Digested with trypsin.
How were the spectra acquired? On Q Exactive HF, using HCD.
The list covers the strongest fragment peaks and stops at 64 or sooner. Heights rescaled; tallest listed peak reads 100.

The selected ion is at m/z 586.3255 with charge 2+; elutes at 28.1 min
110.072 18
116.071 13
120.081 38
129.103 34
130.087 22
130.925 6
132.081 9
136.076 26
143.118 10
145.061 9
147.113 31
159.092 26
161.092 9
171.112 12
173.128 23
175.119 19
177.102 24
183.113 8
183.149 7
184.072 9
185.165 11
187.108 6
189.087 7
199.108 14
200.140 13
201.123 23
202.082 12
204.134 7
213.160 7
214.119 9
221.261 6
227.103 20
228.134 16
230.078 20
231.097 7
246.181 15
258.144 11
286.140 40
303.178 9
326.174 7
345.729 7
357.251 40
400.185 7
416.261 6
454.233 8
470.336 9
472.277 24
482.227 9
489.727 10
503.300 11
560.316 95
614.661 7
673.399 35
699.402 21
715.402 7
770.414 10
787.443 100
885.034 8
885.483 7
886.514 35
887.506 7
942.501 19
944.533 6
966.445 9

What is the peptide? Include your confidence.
{"GDIVNLGSIAGR": "99%"}

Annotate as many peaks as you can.
175.119 y1, 303.178 y3, 416.261 y4, 560.316 y6, 673.399 y7, 787.443 y8, 886.514 y9, 286.140 b3, 770.414 y8-NH3, 482.227 b5-NH3, 145.061 a2, 258.144 a3

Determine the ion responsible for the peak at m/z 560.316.
m/z 560.316 is assigned as y6, that is, the last 6 residues (GSIAGR), charge 1+.

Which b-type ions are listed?
b3.

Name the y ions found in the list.
y1, y3, y4, y6, y7, y8 and y9.

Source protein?
NADP-dependent 3-hydroxy acid dehydrogenase (YMR226C, Q05016), residues 148 to 159.